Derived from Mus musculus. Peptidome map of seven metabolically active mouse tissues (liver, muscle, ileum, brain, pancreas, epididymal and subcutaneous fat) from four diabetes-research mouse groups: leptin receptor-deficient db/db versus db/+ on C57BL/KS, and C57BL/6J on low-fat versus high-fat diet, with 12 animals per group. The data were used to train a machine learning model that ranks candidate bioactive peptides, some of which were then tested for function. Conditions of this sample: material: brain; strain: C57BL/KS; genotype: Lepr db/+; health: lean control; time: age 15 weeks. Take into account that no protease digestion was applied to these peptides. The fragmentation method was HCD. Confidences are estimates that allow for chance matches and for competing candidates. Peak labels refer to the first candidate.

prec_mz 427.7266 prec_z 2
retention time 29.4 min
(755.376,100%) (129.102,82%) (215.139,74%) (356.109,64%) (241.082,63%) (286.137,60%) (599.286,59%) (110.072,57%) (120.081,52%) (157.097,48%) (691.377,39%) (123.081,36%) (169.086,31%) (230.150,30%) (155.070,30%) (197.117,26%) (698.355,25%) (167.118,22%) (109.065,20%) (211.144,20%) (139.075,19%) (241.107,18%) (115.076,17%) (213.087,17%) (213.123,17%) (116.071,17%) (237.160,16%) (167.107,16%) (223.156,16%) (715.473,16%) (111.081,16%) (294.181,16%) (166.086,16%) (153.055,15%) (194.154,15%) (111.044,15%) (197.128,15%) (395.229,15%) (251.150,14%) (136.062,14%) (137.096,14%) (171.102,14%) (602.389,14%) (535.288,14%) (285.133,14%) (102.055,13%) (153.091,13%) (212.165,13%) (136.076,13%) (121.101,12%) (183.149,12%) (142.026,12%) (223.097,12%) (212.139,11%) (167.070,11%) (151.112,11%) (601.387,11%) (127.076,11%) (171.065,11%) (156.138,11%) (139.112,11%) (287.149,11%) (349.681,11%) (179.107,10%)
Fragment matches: 166.086 [y1], 294.181 [y2], 395.229 [y3], 599.286 [y5], 698.355 [y6], 349.681 [y6 2+], 755.376 [y7], 157.097 [b2], 535.288 [y5-CH4SO], 691.377 [y7-CH4SO], 129.102 [a2], 120.081 [Imm-F]
Best hit: VGVGM(ox)TKF
Est. probability: 0.99
Mods: oxidation on M5; Error: +2.2 ppm; Matched intensity: 31%; Stretches of unproven order: G4-M5